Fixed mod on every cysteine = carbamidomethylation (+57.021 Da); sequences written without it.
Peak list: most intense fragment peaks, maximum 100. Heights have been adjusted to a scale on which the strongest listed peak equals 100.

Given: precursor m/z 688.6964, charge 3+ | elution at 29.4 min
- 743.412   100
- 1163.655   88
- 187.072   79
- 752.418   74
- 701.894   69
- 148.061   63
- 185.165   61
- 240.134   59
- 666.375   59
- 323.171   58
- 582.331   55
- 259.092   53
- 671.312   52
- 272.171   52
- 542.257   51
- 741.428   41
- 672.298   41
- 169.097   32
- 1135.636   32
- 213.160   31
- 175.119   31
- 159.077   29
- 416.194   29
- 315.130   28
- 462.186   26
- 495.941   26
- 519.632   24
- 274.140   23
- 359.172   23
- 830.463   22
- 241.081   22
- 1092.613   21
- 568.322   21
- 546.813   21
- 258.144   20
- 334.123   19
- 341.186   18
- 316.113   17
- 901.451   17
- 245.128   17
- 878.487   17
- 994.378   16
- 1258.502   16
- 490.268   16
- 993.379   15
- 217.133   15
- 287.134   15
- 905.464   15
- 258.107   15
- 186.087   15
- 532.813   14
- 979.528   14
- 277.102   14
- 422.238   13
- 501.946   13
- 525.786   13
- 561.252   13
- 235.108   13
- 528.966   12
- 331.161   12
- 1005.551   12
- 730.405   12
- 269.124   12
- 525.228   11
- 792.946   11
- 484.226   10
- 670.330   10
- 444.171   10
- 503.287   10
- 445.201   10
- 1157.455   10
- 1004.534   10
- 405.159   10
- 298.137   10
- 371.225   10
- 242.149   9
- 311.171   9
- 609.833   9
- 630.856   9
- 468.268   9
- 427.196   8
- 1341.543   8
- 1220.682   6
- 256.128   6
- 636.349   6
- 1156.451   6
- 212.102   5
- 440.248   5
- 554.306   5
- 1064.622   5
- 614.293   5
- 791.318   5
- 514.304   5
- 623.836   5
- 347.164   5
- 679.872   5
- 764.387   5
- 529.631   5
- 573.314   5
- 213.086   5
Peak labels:
ion	m/z
y1 +E	148.061
y2 +E	277.102
y3 +G	334.123
y4 +A	405.159
y5 +G	462.186
y6 +V	561.252
b2 +SA	159.077
b5 +AKR	514.304
b10	979.528
b10^2	490.268
b11 +I	1092.613
b11^2	546.813
b12 +A	1163.655
b12^2	582.331
b13^2 +P	630.856
b14^2 +A	666.375
b15^2 +A	701.894
b16^2 +T	752.418
b18^2 +VG	830.463
y2-18	259.092
y3-18	316.113
y5-18	444.171
b3-18	212.102
b4-17	341.186
b16-18^2	743.412
b17-18^2	792.946
a11	1064.622
internal GAG	186.087
internal APA	240.134
internal AGE	258.107
internal TVG	258.144
internal APE	298.137
internal APAA	311.171
internal GAGE	315.130
internal PAATV	440.248
Peptide: SAAKRPAPEAIAPAATVGAGEE (99%)
Modified residues: none
Molecular formula: C88H146N26O31
Calculated monoisotopic mass: 2063.0647 Da
Precursor error: +1.3 ppm
Explained intensity: 46%
Bonds covered: 14 of 21
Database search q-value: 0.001
Species: Frankia alni
Cleavage: one end was not made by the enzyme

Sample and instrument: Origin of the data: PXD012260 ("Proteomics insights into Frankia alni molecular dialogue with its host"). Sample organism: Frankia alni ACN14a. Experimental condition: strain: ACN14a. The proteins were cleaved with trypsin. The instrument in this experiment was Q Exactive.